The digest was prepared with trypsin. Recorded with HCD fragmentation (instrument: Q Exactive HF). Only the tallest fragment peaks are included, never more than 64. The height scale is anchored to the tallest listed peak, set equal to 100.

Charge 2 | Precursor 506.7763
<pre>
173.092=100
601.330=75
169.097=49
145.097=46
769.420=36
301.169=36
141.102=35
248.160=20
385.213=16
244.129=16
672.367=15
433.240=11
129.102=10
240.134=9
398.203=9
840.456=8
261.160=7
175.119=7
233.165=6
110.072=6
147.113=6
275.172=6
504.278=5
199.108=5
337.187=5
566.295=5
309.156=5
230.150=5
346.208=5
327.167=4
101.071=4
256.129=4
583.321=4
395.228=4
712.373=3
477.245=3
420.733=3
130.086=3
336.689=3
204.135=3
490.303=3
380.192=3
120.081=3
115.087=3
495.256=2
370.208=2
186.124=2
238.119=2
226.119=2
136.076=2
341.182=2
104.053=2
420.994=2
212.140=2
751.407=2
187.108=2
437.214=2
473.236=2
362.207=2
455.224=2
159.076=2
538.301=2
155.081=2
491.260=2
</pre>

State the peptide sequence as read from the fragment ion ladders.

Precursor m/z 506.7763, charge 2+, neutral mass 1011.538 Da.

y series, read from the C-terminus, starting from water plus a proton (19.018):
y1 147.113: +128.095 = K
y2 204.135: +57.022 = G
y3 275.172: +71.037 = A
y4 346.208: +71.036 = A
y5 433.240: +87.032 = S
y6 504.278: +71.038 = A
y7 601.330: +97.052 = P
y8 672.367: +71.037 = A
y9 769.420: +97.053 = P
y10 840.456: +71.036 = A
Beyond the last y ion, up to the whole peptide (MH+): 172.09 = a gap that may be A + T (this step gives no order)

The b-ion series, read from the N-terminus, with a start of 1.007 (one proton):
b2 173.092: +172.085 = a gap that may be A + T (this step gives no order)
b3 244.129: +71.037 = A
b4 341.182: +97.053 = P

These steps get as far as [172.085 Da]APAPASAAGK, leaving the gaps open.

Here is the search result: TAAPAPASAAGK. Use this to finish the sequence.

- TA: calculated 172.085, observed 172.085
Peptide mass: 1011.535 Da (calculated).

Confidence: firm
Annotation: 173.09 b2, 601.33 y7, 169.10 int AP, 145.10 a2, 769.42 y9, 301.17 y7++, 141.10 int AP-CO, 385.21 y9++, 244.13 b3, 672.37 y8, 433.24 y5, 129.10 y1-H2O, 240.13 int AAP, 398.20 int PASAA, 840.46 y10, 147.11 y1, 275.17 y3, 504.28 y6, 337.19 int APAP, 346.21 y4, 327.17 int APAS, 256.13 int PAS, 583.32 y7-H2O, 420.73 y10++, 130.09 y1-NH3, 336.69 y8++, 204.14 y2, 495.26 int PAPASA, 186.12 y2-H2O, 238.12 int PAS-H2O, 226.12 b3-H2O, 341.18 b4, 751.41 y9-H2O, 187.11 y2-NH3, 455.22 int PASAAG, 159.08 int AS, 155.08 b2-H2O, 491.26 b6-H2O